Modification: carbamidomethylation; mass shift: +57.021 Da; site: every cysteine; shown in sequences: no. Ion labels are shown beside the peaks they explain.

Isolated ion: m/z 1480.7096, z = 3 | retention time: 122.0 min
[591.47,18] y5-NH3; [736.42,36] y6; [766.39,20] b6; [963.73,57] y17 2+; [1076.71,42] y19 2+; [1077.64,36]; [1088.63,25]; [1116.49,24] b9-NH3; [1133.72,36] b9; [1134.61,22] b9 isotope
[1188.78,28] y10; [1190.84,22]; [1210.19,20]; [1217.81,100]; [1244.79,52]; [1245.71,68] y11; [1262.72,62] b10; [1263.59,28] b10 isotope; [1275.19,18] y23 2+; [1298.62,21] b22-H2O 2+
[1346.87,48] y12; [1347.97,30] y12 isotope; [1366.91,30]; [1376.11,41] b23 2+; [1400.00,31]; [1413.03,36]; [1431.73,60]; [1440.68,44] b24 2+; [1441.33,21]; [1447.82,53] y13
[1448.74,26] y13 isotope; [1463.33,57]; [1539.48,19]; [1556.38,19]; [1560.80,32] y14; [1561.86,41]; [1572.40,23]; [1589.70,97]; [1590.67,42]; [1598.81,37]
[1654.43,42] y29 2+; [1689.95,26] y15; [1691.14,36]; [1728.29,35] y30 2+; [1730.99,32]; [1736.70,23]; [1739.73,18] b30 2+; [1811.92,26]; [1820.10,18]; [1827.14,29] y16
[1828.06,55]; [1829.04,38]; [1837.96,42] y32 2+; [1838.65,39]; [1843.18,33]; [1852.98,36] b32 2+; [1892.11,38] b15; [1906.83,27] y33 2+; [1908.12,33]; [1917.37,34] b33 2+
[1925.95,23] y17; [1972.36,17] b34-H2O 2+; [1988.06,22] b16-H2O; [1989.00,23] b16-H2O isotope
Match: ELKEEHGYFEPQQFENPAN[Deamidated]PEVHELTTGPELLQQFEGK (prob. 0.45); alternatively ELKEEHGYFEPQQFEN[Deamidated]PANPEVHELTTGPELLQQFEGK (prob. 0.45)
Too few site-determining ions to place the modification firmly.
Protein: Cysteine synthase (cysK, P63870)
Location: 133-170
Species: Staphylococcus aureus

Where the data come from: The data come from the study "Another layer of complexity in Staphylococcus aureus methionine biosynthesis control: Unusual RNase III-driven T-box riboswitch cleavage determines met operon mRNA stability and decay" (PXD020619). Source organism: Staphylococcus aureus subsp. aureus str. Newman. Enzymatic digestion was performed using trypsin. The fragments were produced by CID. Fragment masses are of low resolution, good to about 0.5 m/z.